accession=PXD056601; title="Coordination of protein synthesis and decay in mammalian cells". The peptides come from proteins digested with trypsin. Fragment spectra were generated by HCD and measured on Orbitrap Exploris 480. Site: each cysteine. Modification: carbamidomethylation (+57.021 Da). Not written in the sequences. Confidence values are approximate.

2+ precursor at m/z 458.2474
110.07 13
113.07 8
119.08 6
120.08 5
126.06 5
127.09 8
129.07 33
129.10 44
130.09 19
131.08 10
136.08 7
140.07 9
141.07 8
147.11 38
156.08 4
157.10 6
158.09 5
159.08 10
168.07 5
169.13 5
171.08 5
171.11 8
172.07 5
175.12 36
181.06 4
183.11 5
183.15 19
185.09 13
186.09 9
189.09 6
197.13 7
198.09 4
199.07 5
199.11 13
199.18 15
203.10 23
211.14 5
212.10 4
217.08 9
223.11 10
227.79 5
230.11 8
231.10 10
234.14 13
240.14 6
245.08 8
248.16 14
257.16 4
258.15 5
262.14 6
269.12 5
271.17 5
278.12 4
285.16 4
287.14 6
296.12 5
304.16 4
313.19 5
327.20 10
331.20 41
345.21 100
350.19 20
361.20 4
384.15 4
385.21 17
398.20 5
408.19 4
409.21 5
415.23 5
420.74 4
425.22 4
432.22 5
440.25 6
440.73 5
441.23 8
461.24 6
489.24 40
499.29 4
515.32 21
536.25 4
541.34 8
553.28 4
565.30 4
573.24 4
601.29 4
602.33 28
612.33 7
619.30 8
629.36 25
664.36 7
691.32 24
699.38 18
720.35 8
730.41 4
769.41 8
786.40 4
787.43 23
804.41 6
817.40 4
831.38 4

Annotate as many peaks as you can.
| m/z | ion |
|---|---|
| 129.07 | b2 |
| 129.10 | y1-H2O |
| 130.09 | y1-NH3 |
| 147.11 | y1 |
| 158.09 | a3 |
| 186.09 | b3 |
| 212.10 | internal AGT-H2O |
| 230.11 | internal AGT |
| 248.16 | y2 |
| 269.12 | b4-H2O |
| 285.16 | internal NGL |
| 287.14 | b4 |
| 327.20 | y3-H2O |
| 345.21 | y3 |
| 384.15 | b5-NH3 |
| 385.21 | y8-H2O^2+ |
| 420.74 | y9-H2O^2+ |
| 515.32 | y5 |
| 553.28 | b7-H2O |
| 612.33 | y6-NH3 |
| 629.36 | y6 |
| 730.41 | y7 |
| 769.41 | y8-H2O |
| 787.43 | y8 |

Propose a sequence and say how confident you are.
GAGTNGLPTK
Probability: 0.99

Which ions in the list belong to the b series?
b2, b3 and b4.

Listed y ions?
y1, y2, y3, y5, y6, y7 and y8.

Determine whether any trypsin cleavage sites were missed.
No, none.